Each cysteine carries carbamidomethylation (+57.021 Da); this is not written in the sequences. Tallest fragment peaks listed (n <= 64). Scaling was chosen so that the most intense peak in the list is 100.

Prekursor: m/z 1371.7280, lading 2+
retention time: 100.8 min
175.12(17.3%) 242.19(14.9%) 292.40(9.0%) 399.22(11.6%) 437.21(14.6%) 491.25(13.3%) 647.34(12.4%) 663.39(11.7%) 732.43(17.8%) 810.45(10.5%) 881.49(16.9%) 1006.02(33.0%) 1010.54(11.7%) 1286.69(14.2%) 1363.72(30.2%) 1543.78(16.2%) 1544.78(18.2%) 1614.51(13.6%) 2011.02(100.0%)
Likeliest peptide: IKIEFTPEQIEEFKEAFLLFDR, 90%
Modified residues: none | Elemental formula: C130H196N28O37 | Calculated monoisotopic mass: 2741.4316 Da | Mass error: +3.6 ppm | Share of listed intensity explained: 76% | Backbone bonds with an ion: 9 of 21 | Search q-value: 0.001 | Protein: Myosin light chain 3 (Myl3, P09542) | Taxon: Mus musculus | Precursor neutral mass: 2741.441 Da
Assignments:
175.12,y1
242.19,b2
437.21,y3
491.25,int IEFT
663.39,y5
732.43,b6
810.45,y6
881.49,y7
1006.02,y16++
1010.54,y8
1543.78,y12
1544.78,y12 M+1
2011.02,y16

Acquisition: The sample was prepared from Mus musculus. The study examines homozygous knock-in mice carrying the myofibrillar myopathy-associated filamin C p.W2711X truncation to uncover mechanisms of sarcomeric lesion formation. Type I and type II fibers were laser-microdissected from soleus muscle of homozygous and wild-type mice and compared by label-free spectral-counting proteomics. Sample conditions: material: soleus muscle fiber sarcoplasm, laser-microdissected; extract: tryptic digest. Digestion: trypsin. MS instrument: Q Exactive.